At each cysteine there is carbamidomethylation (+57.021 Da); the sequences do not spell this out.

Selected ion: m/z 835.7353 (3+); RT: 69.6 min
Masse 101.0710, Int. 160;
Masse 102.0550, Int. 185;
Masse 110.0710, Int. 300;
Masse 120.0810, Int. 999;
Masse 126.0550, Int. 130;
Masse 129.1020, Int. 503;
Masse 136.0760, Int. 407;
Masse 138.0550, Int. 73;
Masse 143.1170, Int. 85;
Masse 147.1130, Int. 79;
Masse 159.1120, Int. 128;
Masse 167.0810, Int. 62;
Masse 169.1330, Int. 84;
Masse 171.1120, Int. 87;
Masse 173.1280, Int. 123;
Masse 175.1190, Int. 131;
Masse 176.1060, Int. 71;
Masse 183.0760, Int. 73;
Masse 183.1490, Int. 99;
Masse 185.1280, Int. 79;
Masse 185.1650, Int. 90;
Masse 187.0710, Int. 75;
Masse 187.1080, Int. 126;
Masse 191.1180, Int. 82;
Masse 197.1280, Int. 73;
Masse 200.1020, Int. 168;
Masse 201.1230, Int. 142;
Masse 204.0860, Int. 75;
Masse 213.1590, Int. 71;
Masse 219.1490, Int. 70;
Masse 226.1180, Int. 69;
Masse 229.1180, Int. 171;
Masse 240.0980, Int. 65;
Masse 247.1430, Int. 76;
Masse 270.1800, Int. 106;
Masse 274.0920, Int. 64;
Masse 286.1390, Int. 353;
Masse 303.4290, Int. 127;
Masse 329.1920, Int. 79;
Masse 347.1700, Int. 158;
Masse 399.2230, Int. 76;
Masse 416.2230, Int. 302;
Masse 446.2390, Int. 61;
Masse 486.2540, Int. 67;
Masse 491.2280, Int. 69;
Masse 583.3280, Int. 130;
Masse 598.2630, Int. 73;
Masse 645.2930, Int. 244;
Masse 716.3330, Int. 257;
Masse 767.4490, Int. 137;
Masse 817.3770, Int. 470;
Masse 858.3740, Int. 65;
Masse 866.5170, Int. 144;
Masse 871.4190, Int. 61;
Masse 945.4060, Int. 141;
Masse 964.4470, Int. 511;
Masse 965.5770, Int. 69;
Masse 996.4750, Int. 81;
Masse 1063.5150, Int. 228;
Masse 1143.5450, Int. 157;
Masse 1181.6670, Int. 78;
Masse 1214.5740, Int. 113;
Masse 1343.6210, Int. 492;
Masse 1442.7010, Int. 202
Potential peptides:
1. (fo)-SLGISPFHEFAEVVFTANDSGPR | 45%
2. S(fo)LGISPFHEFAEVVFTANDSGPR | 40%
Too few site-determining ions to place the modification firmly.
From protein: Transthyretin (TTR, O46375) | Residues: 101-123 | Species: Bos taurus | Neutral mass: 2504.184 Da
Peak identities (first sequence): [(175.1190, "y1"), (329.1920, "y3"), (416.2230, "y4"), (645.2930, "y6"), (716.3330, "y7"), (817.3770, "y8"), (964.4470, "y9"), (1063.5150, "y10"), (229.1180, "b2"), (286.1390, "b3"), (399.2230, "b4"), (486.2540, "b5"), (996.4750, "b9"), (1143.5450, "b10"), (1214.5740, "b11"), (1343.6210, "b12"), (1442.7010, "b13"), (200.1020, "y4-NH3 2+"), (201.1230, "a2"), (143.1170, "int LG-CO"), (171.1120, "int LG"), (219.1490, "int VF-CO"), (247.1430, "int VF"), (102.0550, "imm. E"), (110.0710, "imm. H"), (120.0810, "imm. F")]

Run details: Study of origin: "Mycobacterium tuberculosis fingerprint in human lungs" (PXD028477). Organisms in this study: Homo sapiens and Mycobacterium tuberculosis H37Rv. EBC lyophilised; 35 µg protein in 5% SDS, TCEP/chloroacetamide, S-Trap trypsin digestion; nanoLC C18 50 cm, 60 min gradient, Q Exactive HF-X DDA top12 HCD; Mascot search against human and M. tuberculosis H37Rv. The sample: material: exhaled breath condensate; extract: total protein, trypsin digest. The protease here was trypsin. Data acquired on Q Exactive HF-X.